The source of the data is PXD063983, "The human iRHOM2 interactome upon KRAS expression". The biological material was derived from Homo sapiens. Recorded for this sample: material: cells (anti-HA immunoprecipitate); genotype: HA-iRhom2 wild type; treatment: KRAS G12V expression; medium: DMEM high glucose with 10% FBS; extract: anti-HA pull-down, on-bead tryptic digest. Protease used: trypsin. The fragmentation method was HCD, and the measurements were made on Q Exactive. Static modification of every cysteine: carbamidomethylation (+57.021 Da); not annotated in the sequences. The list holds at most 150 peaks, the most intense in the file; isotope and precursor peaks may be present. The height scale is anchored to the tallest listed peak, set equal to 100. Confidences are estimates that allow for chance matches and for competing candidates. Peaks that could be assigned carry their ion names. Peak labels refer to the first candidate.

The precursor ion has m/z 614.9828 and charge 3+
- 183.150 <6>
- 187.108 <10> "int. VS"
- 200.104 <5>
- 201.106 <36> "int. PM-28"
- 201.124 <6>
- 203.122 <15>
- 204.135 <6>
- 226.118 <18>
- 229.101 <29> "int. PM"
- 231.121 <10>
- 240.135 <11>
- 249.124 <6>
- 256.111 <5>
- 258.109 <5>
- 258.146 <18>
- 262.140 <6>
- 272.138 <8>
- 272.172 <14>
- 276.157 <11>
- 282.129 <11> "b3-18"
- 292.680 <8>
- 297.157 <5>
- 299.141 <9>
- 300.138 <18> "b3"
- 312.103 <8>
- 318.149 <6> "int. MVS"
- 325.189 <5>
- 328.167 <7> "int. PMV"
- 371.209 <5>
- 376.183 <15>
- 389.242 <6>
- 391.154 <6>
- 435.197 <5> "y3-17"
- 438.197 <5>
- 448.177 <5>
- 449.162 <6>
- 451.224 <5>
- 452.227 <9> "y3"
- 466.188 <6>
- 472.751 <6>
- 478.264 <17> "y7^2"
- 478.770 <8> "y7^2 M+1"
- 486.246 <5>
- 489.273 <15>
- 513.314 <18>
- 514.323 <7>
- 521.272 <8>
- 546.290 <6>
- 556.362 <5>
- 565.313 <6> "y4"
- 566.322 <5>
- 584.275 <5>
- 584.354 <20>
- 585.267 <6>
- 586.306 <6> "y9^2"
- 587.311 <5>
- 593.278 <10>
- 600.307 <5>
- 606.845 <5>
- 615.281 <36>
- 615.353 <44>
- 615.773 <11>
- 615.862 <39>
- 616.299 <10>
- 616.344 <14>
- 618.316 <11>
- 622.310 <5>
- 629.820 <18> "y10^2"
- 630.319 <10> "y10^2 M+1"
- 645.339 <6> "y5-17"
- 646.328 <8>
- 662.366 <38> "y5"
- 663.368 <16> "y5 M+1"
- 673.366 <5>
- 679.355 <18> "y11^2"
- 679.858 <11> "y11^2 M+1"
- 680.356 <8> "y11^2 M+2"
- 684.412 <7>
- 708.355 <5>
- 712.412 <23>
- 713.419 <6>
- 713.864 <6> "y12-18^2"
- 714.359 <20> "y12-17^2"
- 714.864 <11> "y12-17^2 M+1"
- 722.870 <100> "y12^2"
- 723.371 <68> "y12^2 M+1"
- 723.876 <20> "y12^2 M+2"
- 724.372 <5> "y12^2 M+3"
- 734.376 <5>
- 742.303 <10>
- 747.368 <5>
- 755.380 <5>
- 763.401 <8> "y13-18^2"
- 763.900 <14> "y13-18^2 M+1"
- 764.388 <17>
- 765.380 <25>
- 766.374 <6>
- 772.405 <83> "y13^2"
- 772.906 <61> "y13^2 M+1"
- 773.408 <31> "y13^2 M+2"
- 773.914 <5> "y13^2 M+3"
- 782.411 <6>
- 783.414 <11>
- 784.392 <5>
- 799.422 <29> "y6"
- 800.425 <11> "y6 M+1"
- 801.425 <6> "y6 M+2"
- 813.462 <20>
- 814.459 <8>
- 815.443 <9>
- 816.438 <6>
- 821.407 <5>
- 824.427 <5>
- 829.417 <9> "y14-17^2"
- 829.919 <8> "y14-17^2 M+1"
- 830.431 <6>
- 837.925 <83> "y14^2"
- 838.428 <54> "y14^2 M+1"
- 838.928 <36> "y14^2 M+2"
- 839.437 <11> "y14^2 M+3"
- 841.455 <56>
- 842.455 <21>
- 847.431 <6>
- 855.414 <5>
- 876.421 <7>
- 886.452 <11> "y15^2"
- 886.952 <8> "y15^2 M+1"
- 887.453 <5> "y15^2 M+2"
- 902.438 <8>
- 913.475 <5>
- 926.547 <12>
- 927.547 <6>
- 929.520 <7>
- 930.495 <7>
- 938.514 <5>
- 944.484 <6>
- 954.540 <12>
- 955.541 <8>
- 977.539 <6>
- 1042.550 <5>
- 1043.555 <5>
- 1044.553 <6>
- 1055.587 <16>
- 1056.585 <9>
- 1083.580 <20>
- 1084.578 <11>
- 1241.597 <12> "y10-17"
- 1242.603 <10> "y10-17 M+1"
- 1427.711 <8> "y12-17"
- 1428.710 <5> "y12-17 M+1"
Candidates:
* APMVSVSSERHPLYNR (very strong, 99%)
Monoisotopic mass: 1841.9207 Da | Error: +3.2 ppm | Matched intensity: 51% | Bonds covered: 12 of 15 | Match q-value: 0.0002 | Observed mass: 1841.927 Da
Probably co-isolated: RAATLAQELEK, charge 2, m/z 615.35; its peaks: y2 276.16, y3 389.24, b5 513.31, b6 584.35, b7 712.41, b8 841.46, b9 954.54, b10 1083.58